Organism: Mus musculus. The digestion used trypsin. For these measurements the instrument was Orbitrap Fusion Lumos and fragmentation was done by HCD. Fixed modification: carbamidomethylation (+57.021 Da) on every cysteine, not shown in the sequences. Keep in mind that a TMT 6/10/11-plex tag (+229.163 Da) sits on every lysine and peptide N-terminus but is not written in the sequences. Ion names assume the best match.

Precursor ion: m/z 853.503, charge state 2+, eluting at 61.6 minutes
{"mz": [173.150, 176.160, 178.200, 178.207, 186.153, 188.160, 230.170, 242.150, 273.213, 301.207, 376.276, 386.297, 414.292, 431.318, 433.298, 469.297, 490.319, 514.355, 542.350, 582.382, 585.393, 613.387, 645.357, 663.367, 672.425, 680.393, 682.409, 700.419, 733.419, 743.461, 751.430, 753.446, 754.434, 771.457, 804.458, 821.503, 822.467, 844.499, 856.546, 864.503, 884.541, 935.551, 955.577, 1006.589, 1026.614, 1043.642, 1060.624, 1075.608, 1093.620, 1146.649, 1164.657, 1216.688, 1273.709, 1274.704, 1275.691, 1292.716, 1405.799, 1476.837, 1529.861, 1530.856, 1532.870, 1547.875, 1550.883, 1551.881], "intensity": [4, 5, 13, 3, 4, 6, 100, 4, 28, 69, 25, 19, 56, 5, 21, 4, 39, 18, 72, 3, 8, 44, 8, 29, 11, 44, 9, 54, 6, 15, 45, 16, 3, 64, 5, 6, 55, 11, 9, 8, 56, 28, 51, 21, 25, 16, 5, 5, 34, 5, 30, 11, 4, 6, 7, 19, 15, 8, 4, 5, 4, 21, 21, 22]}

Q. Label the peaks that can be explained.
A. {"y1 +K": 376.276, "y2 +G": 433.298, "y3 +G": 490.319, "y4 +W(+3.99)": 680.393, "y5 +A": 751.430, "y6 +A": 822.467, "y7 +L": 935.551, "y8 +A": 1006.589, "y9 +S": 1093.620, "y10 +A": 1164.657, "y11 +Q": 1292.716, "y12 +L": 1405.799, "b1 +A": 301.207, "b2 +L": 414.292, "b3 +Q": 542.350, "b4 +A": 613.387, "b5 +S": 700.419, "b6 +A": 771.457, "b7 +L": 884.541, "b8 +A": 955.577, "b9 +A": 1026.614, "b10 +W(+3.99)": 1216.688, "b11 +G": 1273.709, "y4-NH3": 663.367, "y9-H2O": 1075.608, "y10-H2O": 1146.649, "y11-H2O": 1274.704, "y11-NH3": 1275.691, "b5-H2O": 682.409, "b6-H2O": 753.446, "b6-NH3": 754.434, "a1": 273.213, "a2": 386.297, "a3": 514.355, "a4": 585.393, "a5": 672.425, "a6": 743.461, "a7": 856.546, "parent-H2O++": 844.499, "int(LQ)": 242.150, "cleaved tag": 230.170}

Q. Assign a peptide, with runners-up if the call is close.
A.
* ALQASALAAW(+3.99)GGK (90%)

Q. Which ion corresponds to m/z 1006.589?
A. The identity of the m/z 1006.589 peak is y8: the last 8 residues (ALAAWGGK), charge 1+.

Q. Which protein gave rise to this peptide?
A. Fructose-bisphosphate aldolase B (Aldob, Q91Y97), residues 305 to 317.

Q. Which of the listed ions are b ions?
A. b1, b2, b3, b4, b5, b6, b7, b8, b9, b10 and b11.

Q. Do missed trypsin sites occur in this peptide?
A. Missed sites: 0.